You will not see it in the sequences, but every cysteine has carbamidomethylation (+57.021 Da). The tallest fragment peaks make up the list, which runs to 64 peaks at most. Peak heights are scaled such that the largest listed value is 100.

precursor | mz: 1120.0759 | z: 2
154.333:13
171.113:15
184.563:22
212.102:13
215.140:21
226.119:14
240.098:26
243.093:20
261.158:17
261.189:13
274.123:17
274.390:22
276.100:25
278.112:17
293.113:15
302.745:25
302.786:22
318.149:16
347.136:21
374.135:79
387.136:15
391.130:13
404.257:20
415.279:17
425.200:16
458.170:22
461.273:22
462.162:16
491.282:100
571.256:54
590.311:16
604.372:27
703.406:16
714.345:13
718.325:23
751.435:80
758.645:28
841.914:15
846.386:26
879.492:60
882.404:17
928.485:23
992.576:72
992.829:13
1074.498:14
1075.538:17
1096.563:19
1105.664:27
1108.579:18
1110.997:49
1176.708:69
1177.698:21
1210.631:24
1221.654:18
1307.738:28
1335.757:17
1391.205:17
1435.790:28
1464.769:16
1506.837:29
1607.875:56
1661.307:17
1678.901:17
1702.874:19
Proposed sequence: VAM[Oxidation]QDATAQMALLQFISSGLK
Conf.: confident, 99%
Formula: C97H163N25O31S2 | Calculated mass: 2238.1388 Da | Precursor mass error: -0.7 ppm | Precursor neutral mass: 2238.137 Da | Order not shown by the fragments: V1-A2, Q4-D5, S18-K21
Ions assigned: {"491.282": "y5", "751.435": "y7", "992.576": "y9", "1176.708": "y11", "879.492": "y8", "1607.875": "y15", "1506.837": "y14", "1307.738": "y12", "1435.790": "y13", "604.372": "y6", "1105.664": "y10", "347.136": "internal AM[Oxidation]Q", "404.257": "y4", "1678.901": "y16", "318.149": "b3", "462.162": "internal AM[Oxidation]QD", "171.113": "b2", "391.130": "internal M[Oxidation]QD"}

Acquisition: In terms of species, the sample is from Drosophila melanogaster. Conditions of this sample: material: flight muscle. Protease used: trypsin. Fragmentation by HCD; spectra measured on Q Exactive HF.